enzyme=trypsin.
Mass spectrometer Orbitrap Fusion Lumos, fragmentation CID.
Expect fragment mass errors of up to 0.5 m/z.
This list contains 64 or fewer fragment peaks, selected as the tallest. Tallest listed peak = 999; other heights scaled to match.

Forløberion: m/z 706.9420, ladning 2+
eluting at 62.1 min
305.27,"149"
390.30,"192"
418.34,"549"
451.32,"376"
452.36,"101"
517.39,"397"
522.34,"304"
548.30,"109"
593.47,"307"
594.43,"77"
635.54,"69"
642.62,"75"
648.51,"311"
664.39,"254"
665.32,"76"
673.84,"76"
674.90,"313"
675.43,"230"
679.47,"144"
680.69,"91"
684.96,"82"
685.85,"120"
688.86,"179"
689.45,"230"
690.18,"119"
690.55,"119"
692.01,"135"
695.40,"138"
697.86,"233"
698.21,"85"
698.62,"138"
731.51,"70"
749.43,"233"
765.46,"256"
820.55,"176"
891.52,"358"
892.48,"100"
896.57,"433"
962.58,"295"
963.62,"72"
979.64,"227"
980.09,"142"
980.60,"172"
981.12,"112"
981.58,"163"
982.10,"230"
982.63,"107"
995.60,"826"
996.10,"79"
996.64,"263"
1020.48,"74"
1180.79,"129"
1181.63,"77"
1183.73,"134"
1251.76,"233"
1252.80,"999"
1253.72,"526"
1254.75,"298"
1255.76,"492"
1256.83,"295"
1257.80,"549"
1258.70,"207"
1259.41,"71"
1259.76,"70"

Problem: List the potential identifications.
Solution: (tmtpro)-IVMTAAAK(tmtpro), probability 0.99

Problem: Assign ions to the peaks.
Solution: 451.32 y1 +K(tmtpro), 522.34 y2 +A, 593.47 y3 +A, 664.39 y4 +A, 765.46 y5 +T, 896.57 y6 +M, 995.60 y7 +V, 418.34 b1 +(tmtpro)-I, 517.39 b2 +V, 648.51 b3 +M, 749.43 b4 +T, 820.55 b5 +A, 891.52 b6 +A, 962.58 b7 +A, 731.51 b4-H2O, 390.30 a1, 697.86 p-H2O^2, 452.36 y1+i, 594.43 y3+i, 665.32 y4+i, 892.48 b6+i, 963.62 b7+i

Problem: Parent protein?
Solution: Aldehyde dehydrogenase family 3 member B1 (ALDH3B1, P43353), residues 195 to 202.

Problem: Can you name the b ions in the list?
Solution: b1, b2, b3, b4, b5, b6 and b7.